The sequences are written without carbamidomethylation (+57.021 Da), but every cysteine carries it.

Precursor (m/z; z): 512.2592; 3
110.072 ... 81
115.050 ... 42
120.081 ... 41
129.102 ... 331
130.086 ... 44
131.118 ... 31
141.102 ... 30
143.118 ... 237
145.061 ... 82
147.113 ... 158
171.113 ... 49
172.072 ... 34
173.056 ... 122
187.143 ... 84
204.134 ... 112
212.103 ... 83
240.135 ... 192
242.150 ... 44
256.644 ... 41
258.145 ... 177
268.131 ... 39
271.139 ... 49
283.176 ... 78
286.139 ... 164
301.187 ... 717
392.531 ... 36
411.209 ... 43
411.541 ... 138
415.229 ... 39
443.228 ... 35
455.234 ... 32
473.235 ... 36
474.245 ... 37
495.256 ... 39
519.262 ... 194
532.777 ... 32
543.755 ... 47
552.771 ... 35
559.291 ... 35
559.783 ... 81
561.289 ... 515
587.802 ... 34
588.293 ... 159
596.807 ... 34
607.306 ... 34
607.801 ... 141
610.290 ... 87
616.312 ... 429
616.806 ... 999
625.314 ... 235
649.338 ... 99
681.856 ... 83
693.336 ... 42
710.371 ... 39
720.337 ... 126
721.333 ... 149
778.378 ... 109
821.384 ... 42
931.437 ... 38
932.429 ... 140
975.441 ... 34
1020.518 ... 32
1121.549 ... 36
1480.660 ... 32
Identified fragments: {"imm. H": 110.072, "y1-H2O": 129.102, "y1-NH3": 130.086, "int. GI-CO": 143.118, "a2": 145.061, "y1": 147.113, "int. GI": 171.113, "b2": 173.056, "y2": 204.134, "int. PN": 212.103, "int. IQ": 242.150, "y5(2+)": 256.644, "a3": 258.145, "b3-H2O": 268.131, "y3-H2O": 283.176, "b3": 286.139, "y3": 301.187, "y4": 415.229, "int. TK(gg)E": 473.235, "y5-NH3": 495.256, "y9-NH3(2+)": 552.771, "y9(2+)": 561.289, "int. TK(gg)EH": 610.290, "y10-H2O(2+)": 616.312, "y10-NH3(2+)": 616.806, "y10(2+)": 625.314, "y6": 649.338, "y11(2+)": 681.856, "y12(2+)": 710.371, "y7": 778.378, "y8": 1020.518, "y9": 1121.549}
Match: DGIQTK(gg)EHPNPGK (99%)
Modifications: a diglycine remnant of ubiquitin on K6 | Molecular formula: C64H103N21O23 | Backbone bonds with an ion: 12 of 12 | Measured neutral mass: 1533.756 Da

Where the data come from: Organism of origin: Mus musculus. Conditions of this sample: material: macrophages; treatment: lipopolysaccharide; extract: K-ε-GG ubiquitin remnant peptide enrichment. For digestion, trypsin was used. The peptide ions were fragmented by HCD; the mass spectrometer was Q Exactive.